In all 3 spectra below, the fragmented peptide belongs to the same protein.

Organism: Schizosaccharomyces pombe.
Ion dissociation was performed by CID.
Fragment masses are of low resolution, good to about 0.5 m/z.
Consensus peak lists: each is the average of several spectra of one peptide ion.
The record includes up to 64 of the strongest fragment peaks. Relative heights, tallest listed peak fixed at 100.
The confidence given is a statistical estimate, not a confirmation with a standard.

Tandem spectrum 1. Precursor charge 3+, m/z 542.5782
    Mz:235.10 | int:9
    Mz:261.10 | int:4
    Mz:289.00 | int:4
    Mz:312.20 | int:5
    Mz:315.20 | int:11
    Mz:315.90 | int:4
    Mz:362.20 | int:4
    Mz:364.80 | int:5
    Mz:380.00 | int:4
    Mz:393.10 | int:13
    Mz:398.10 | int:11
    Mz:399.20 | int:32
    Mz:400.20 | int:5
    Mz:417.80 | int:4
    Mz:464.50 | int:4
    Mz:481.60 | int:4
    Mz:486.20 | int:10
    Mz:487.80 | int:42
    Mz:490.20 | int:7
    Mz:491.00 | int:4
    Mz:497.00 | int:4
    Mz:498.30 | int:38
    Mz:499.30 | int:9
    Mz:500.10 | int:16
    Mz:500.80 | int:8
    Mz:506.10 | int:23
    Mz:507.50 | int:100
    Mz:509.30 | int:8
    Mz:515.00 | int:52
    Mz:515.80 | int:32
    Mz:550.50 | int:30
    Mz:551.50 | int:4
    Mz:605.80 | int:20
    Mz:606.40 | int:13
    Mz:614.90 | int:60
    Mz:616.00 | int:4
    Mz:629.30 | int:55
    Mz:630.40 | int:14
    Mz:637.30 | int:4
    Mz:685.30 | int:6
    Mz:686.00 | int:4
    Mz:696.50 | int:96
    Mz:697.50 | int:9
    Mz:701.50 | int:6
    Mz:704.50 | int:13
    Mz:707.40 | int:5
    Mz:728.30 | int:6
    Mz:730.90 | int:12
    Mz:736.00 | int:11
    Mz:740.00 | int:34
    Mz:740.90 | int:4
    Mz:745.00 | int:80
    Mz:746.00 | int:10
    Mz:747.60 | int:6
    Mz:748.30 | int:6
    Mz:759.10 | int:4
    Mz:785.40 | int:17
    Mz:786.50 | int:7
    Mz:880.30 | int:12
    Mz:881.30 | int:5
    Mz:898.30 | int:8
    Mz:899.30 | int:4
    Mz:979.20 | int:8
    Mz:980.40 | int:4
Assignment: M(ox)SYEAGWGVMVSHR
P(correct): 0.99
Fragment ions:
b2: 235.10
y2: 312.20
y5++: 315.20
y6++: 364.80
y7++: 393.10
b3: 398.10
y3: 399.20
y3 13C: 400.20
y8++: 486.20
b9-H2O++: 490.20
y4: 498.30
y9++: 515.00
y10++: 550.50
y11++: 614.90
y5: 629.30
y5 13C: 630.40
b6-H2O: 637.30
y12++: 696.50
y6: 728.30
y13-H2O++: 730.90
y13++: 740.00
y7: 785.40
y7 13C: 786.50
b8-H2O: 880.30
b8-H2O 13C: 881.30
b8: 898.30
b8 13C: 899.30

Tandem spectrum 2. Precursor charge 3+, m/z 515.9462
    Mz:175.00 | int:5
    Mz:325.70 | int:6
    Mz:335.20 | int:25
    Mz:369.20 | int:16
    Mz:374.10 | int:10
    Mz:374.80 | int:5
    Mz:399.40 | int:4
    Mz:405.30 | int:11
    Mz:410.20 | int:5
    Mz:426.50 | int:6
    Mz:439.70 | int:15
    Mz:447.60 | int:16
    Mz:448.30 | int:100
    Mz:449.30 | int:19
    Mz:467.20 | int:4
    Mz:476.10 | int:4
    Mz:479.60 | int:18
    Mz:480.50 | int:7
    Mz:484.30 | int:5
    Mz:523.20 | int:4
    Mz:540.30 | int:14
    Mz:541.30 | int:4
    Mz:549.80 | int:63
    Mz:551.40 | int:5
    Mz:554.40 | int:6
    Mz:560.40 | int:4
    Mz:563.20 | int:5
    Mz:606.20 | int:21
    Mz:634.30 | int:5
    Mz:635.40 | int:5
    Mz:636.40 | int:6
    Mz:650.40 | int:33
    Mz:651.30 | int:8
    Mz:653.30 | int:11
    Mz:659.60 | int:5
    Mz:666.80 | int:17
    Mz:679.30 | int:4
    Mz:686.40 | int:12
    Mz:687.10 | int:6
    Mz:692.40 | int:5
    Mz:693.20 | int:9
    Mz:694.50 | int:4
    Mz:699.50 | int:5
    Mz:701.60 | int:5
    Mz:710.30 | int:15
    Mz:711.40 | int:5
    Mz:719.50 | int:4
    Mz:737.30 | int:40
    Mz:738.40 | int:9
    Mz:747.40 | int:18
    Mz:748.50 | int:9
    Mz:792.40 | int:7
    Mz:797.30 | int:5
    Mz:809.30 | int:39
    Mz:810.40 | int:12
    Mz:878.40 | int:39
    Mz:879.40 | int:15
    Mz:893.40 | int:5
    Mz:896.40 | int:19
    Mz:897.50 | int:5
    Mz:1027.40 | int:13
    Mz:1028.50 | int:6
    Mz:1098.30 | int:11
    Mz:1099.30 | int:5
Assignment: LGANAILGVSMAIC(cam)R
P(correct): 0.99
Fragment ions:
y1: 175.00
y5++: 325.70
y2: 335.20
y6++: 369.20
b9++: 405.30
b10-H2O++: 439.70
y8++: 447.60
y3: 448.30
y3 13C: 449.30
b6-NH3: 523.20
b6: 540.30
b6 13C: 541.30
b12++: 549.80
y10++: 560.40
b13++: 606.20
y5: 650.40
y5 13C: 651.30
b7: 653.30
b14++: 686.40
b8-H2O: 692.40
b8: 710.30
b8 13C: 711.40
y6: 737.30
y6 13C: 738.40
b9-NH3: 792.40
b9: 809.30
b9 13C: 810.40
b10-H2O: 878.40
b10-H2O 13C: 879.40
y8: 893.40
b10: 896.40
b10 13C: 897.50
b11: 1027.40
b11 13C: 1028.50
b12: 1098.30
b12 13C: 1099.30

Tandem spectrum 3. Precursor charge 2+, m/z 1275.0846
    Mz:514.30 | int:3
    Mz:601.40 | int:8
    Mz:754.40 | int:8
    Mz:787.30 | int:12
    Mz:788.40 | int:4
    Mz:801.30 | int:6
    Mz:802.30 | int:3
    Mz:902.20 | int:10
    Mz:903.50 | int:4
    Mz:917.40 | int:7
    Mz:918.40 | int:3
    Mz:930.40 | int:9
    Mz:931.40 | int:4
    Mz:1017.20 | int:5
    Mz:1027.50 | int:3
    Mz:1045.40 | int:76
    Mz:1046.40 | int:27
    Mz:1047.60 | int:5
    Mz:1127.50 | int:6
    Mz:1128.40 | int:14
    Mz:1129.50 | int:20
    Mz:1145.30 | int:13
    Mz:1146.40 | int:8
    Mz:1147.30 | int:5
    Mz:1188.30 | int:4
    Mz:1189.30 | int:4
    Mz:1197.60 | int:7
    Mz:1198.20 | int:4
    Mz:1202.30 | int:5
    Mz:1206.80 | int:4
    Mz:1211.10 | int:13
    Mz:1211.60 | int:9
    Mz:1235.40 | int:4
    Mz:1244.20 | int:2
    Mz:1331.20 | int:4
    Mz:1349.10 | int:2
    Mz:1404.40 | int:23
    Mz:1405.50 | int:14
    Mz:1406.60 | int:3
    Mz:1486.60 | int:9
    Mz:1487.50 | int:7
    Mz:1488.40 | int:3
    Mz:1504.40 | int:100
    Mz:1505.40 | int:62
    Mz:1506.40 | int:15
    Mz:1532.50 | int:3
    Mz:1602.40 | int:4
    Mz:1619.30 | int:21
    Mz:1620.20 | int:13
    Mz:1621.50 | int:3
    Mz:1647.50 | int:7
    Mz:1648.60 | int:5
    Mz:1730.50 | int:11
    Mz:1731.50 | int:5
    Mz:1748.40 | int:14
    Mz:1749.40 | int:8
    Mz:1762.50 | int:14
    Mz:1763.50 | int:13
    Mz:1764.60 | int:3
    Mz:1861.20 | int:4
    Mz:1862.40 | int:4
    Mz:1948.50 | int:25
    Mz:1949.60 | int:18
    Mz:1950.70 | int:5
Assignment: KYPIVSIEDPFDQDDWSAWTH
P(correct): 0.99
Fragment ions:
y4: 514.30
b5 or y5: 601.40
y6: 787.30
y6 13C: 788.40
b7: 801.30
b7 13C: 802.30
y7: 902.20
b8: 930.40
y8: 1017.20
b9-H2O: 1027.50
b9: 1045.40
b9 13C: 1046.40
y9-NH3: 1128.40
y19++: 1129.50
y9: 1145.30
y9 13C: 1146.40
y20++: 1211.10
b12: 1404.40
b12 13C: 1405.50
y12: 1504.40
y12 13C: 1505.40
b13: 1532.50
y13-NH3: 1602.40
y13: 1619.30
y13 13C: 1620.20
b14: 1647.50
b14 13C: 1648.60
y14-H2O: 1730.50
y14: 1748.40
y14 13C: 1749.40
b15: 1762.50
b15 13C: 1763.50
y16: 1948.50
y16 13C: 1949.60

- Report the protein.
  Enolase 1-1 (eno101, P40370).

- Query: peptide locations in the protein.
  LGANAILGVSMAICR (106-120), KYPIVSIEDPFDQDDWSAWTH (288-308), MSYEAGWGVMVSHR (361-374).

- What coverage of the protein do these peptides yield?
  11% coverage, from 50 of 439 residues.